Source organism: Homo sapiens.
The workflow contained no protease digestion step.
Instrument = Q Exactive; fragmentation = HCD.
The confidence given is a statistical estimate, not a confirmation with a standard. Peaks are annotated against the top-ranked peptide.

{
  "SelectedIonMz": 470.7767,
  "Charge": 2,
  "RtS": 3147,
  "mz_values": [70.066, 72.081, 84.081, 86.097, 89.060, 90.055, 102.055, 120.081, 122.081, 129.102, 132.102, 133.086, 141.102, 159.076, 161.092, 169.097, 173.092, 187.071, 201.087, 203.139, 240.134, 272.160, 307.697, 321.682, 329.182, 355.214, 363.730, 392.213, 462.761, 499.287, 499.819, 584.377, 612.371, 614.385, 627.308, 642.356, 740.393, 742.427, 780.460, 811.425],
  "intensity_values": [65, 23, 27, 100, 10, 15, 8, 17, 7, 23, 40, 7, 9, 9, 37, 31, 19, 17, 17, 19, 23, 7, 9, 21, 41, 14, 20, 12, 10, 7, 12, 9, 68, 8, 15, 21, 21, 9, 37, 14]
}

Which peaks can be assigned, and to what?
70.066 = immonium P, 84.081 = immonium K-17, 86.097 = immonium L/I, 90.055 = y1, 102.055 = immonium E, 141.102 = PA-28 internal, 161.092 = y2, 169.097 = PA internal, 173.092 = EA-28 internal, 201.087 = EA internal, 240.134 = b2-18, 329.182 = b3, 355.214 = b7(2+), 499.287 = b5, 584.377 = a6, 612.371 = b6, 780.460 = b8

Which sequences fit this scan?
KEALGIPAAA
How sure: confident, 99%

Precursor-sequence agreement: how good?
Computed m/z 470.7767, giving -0.1 ppm error.

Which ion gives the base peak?
That's immonium L/I at m/z 86.097, in other words the immonium ion of leucine or isoleucine.

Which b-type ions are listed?
b3, b5, b6, b7 and b8.

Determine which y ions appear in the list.
y1 and y2.